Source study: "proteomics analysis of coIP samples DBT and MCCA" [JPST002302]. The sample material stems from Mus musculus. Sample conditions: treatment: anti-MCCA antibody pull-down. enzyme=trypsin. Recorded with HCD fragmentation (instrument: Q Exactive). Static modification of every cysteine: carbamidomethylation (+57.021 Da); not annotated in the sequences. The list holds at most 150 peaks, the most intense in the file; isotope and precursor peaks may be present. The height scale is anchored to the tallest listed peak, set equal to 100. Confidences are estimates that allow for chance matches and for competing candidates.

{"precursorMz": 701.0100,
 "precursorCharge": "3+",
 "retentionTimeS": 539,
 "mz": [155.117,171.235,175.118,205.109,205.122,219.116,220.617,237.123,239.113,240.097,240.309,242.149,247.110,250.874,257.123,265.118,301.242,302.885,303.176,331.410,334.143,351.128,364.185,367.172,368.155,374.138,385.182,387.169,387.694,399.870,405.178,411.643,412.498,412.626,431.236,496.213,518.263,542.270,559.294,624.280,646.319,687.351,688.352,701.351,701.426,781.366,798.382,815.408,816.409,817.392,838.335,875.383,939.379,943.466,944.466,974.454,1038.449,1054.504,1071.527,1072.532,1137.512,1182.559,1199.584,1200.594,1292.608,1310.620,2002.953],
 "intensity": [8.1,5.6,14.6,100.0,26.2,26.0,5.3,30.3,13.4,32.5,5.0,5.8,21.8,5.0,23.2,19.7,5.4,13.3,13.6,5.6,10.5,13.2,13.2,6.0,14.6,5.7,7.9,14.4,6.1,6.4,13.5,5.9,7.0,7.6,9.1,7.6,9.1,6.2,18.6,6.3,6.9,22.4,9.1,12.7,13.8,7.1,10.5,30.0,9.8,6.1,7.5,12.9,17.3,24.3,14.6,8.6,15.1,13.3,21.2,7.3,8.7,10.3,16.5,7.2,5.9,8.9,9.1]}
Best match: M[Oxidation]VSALQQQQQQQQQQQR
Assignment confidence: confident, 99%
Monoisotopic mass: 2100.0130 Da
Precursor mass error: -2.3 ppm
Share of listed intensity explained: 42%
Backbone bonds with an ion: 14 of 16
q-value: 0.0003
Peak identities: y6 (815.408); a2 (219.116); y7 (943.466); y5 (687.351); b2 (247.110); y8 (1071.527); y4 (559.294); y9 (1199.584); y1 (175.118); y7 iso1 (944.466); b4-18 (387.169); y2 (303.176); b4 (405.178); y8-17 (1054.504); b3 (334.143); y6-17 (798.382); y9-17 (1182.559); y6 iso1 (816.409); y3 (431.236); y5 iso1 (688.352); b5 (518.263); y10-17 (1310.620); int. QQQ (385.182); y8 iso1 (1072.532); y9 iso1 (1200.594); b6 (646.319); y4-17 (542.270)